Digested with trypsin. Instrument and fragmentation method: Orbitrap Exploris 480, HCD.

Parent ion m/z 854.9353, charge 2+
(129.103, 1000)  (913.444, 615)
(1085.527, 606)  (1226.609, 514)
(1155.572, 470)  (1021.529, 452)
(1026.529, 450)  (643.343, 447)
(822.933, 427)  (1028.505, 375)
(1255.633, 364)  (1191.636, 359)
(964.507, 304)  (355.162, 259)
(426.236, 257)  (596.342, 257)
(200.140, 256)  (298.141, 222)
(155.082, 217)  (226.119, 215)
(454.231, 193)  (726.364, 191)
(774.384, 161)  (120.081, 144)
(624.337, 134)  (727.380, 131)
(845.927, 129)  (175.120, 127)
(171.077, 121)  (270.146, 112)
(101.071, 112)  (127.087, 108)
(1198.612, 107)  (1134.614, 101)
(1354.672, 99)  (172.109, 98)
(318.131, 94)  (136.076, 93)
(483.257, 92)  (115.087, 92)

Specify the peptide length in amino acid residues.
Peptide length = 15 residues.

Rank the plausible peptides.
LSGPQAELGEYLFER
How sure: very strong, 99%

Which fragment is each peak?
y7 = 913.444, y10 = 1226.609, y9 = 1155.572, y8 = 1026.529, y12^2 = 726.364, immonium F = 120.081, y5 = 727.380, precursor-H2O^2 = 845.927, y1 = 175.120, immonium Q = 101.071, y11 = 1354.672, immonium Y = 136.076, b5 = 483.257

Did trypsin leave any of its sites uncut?
No missed cleavages.

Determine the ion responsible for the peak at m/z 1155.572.
m/z 1155.572 is y9: the last 9 residues (ELGEYLFER), charge 1+.

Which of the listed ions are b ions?
b5.